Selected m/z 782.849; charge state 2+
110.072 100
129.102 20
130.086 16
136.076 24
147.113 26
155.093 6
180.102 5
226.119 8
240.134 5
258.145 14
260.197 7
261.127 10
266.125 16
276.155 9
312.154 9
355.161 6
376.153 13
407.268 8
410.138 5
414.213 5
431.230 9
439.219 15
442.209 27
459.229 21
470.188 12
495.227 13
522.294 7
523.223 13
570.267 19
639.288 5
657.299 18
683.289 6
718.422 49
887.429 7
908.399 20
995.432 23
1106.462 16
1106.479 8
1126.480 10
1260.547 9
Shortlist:
1) [Formyl]-YIHQSPQEDYEK (90%)
Mods: formylation on the N-terminus
Molecular formula: C69H97N17O25
Calculated mass: 1563.6842 Da
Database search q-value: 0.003
Measured neutral mass: 1563.683 Da
Stretches of unproven order: Y1-I2, P6-Q7, E8-D9
Ions assigned:
y1: 147.113
y2: 276.155
y3: 439.219
y5: 683.289
y7: 908.399
y8: 995.432
y10: 1260.547
b3: 442.209
b4: 570.267
b5: 657.299
b9: 1126.480
y1-H2O: 129.102
y1-NH3: 130.086
y2-H2O: 258.145
y9-NH3: 1106.462
b5-H2O: 639.288
a3: 414.213
int. PQ: 226.119
int. HQ: 266.125
int. PQE: 355.161
int. PQED: 470.188
immonium H: 110.072
immonium Y: 136.076

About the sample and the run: Species listed for the study: Spodoptera frugiperda and Trichoplusia ni. enzyme=trypsin. Charge deconvolution was applied to those fragments whose charge was readable.